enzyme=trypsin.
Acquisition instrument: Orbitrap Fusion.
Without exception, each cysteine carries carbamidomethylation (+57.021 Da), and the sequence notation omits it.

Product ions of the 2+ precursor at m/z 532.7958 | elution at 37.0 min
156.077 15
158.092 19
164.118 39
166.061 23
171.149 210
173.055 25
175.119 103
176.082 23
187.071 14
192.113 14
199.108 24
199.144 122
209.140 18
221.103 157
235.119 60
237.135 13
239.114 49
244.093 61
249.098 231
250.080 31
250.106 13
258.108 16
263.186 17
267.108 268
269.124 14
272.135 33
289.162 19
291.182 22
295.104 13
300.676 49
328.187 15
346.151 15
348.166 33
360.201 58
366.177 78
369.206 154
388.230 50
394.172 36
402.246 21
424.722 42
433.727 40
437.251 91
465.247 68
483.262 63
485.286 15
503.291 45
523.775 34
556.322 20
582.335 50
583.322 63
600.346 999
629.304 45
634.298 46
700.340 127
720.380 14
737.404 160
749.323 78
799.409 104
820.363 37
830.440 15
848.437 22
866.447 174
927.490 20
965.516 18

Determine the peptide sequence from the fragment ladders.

Precursor record: m/z 532.7958 | charge 2+ | neutral mass 1063.577 Da.

For the y series, read from the C-terminus and start from water plus a proton (19.018):
y1 175.119: +156.101 = R
y2 289.162: +114.043 = N
y3 402.246: +113.084 = L/I
y4 503.291: +101.045 = T
y5 600.346: +97.055 = P
y6 737.404: +137.058 = H
y7 866.447: +129.043 = E
y8 965.516: +99.069 = V
Subtract the last y ion from the whole peptide (MH+): 99.07 = V

Stepping through the b ions from the N-terminus, beginning from a proton (1.007):
b2 199.144: +198.137 = possibly V + V
b3 328.187: +129.043 = E
b4 465.247: +137.060 = H

The peptide matched here is VVEHPTINR; its mass is calculated as 1063.577 Da. The masses do not tell L from I, so that choice is not read from the ladders.

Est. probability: 99%
Peak assignments:
158.092	y1-NH3
171.149	a2
175.119	y1
199.108	internal PT
199.144	b2
235.119	internal HP
239.114	internal EH-CO
249.098	internal EH-H2O
267.108	internal EH
272.135	y2-NH3
289.162	y2
300.676	y5^2+
328.187	b3
348.166	internal VEH-H2O
360.201	y6-H2O^2+
366.177	internal VEH
369.206	y6^2+
402.246	y3
424.722	y7-H2O^2+
433.727	y7^2+
437.251	a4
465.247	b4
483.262	y8^2+
485.286	y4-H2O
503.291	y4
582.335	y5-H2O
583.322	y5-NH3
600.346	y5
720.380	y6-NH3
737.404	y6
848.437	y7-H2O
866.447	y7
965.516	y8